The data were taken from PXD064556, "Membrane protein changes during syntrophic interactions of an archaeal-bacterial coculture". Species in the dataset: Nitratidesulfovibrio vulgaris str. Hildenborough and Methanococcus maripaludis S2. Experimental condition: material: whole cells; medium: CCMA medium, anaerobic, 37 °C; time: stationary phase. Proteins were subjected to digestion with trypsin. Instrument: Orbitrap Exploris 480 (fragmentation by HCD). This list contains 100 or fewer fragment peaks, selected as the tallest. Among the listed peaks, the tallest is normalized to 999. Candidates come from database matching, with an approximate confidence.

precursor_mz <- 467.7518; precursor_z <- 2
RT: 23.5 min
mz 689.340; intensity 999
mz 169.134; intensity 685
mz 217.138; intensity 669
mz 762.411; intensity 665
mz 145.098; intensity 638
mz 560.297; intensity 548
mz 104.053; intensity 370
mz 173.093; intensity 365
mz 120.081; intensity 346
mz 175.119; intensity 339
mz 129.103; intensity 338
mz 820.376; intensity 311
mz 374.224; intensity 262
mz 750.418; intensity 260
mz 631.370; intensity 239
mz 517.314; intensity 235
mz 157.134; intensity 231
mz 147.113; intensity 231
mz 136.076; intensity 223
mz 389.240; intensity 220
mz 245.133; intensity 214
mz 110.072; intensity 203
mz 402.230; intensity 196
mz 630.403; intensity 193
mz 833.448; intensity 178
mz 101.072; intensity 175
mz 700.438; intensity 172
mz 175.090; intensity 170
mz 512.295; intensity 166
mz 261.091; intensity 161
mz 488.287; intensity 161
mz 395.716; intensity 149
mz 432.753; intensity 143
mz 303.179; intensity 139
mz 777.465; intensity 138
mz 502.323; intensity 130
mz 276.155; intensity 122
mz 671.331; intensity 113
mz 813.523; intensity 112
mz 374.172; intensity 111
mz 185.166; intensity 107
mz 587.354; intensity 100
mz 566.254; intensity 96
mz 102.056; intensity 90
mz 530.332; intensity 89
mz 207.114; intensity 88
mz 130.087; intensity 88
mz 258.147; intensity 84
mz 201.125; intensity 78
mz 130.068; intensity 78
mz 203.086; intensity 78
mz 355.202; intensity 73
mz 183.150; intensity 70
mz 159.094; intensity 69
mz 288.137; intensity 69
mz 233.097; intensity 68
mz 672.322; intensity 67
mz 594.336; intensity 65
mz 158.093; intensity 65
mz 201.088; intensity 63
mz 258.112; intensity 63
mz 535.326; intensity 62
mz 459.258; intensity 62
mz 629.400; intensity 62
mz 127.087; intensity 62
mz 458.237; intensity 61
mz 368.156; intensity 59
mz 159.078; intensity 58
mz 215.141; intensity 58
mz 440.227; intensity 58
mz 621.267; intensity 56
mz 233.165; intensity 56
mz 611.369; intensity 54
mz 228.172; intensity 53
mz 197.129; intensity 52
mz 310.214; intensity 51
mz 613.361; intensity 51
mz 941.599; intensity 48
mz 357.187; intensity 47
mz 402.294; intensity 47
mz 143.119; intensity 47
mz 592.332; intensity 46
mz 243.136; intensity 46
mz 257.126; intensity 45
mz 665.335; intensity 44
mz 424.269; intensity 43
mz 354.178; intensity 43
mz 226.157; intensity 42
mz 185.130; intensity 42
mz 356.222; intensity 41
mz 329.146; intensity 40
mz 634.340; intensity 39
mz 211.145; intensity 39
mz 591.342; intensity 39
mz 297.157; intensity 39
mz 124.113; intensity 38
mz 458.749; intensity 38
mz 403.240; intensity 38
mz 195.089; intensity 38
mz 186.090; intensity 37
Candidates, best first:
1. TAMELLEK, secure, 99%
Modifications: none | Formula: C40H71N9O14S | Calculated monoisotopic mass: 933.4841 Da | Matched intensity: 26% | Bonds covered: 7 of 7 | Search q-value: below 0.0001 | Protein match: Amino acid ABC transporter, ATP-binding protein (DVU_0753, Q72E26) | Organism: Nitratidesulfovibrio vulgaris | Neutral mass: 933.489 Da
Marked peaks: 102.06 -> imm E, 104.05 -> imm M, 129.10 -> y1-H2O, 130.09 -> y1-NH3, 145.10 -> a2, 147.11 -> y1, 173.09 -> b2, 258.15 -> y2-H2O, 276.16 -> y2, 356.22 -> internal-ELL, 389.24 -> y3, 458.75 -> parent-H2O++, 502.32 -> y4, 613.36 -> y5-H2O, 631.37 -> y5, 762.41 -> y6, 833.45 -> y7
Probable co-eluting peptide: LMEWAGAR [z=2] - 175.12 -> y1, 245.13 -> b2, 303.18 -> y3, 560.30 -> y5, 689.34 -> y6, 820.38 -> y7